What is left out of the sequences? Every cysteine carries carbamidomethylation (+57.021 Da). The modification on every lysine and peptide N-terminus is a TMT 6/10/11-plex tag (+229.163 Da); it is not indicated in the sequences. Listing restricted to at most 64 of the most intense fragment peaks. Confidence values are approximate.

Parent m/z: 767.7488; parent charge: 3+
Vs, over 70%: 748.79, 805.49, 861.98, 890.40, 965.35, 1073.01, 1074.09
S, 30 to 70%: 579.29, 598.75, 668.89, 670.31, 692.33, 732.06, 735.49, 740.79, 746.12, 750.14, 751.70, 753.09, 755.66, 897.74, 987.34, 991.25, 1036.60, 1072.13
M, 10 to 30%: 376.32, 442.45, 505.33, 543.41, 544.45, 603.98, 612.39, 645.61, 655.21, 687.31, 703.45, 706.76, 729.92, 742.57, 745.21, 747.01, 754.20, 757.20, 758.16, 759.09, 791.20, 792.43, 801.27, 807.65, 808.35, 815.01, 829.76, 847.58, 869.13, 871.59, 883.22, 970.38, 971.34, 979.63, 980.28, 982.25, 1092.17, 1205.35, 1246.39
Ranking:
#1 LSTRPPPNMICLLGPSYR, near certain, 99%
Molecular formula: C99[13C]4H170N27[15N]O27S2; Mass error: -3.9 ppm; Bonds covered: 8 of 17; Source protein: Bromodomain-containing protein 7 (BRD7, Q9NPI1); Organism: Homo sapiens; Stretches of unproven order: S2-R4, P5-M9, P15-R18
Identified fragments:
y5: 579.29
b9^2: 612.39
b10^2: 668.89
b4: 687.31
y6: 692.33
b11^2: 748.79
y7: 805.49
y14^2: 808.35
b13^2: 861.98
b14^2: 890.40
y8: 965.35
y17^2: 980.28

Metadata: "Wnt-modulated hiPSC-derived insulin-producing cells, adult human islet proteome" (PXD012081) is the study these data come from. Organism of origin: Homo sapiens. Sample conditions: run type: fraction series; material: hiPSC-derived pancreatic endocrine cells and adult pancreatic islets (mixed in TMT pool); extract: basic pH reversed-phase peptide fraction. The peptides result from digestion with trypsin. Acquisition details: instrument Orbitrap Fusion, fragmentation CID. MS2 resolution: low (0.5 m/z tolerance).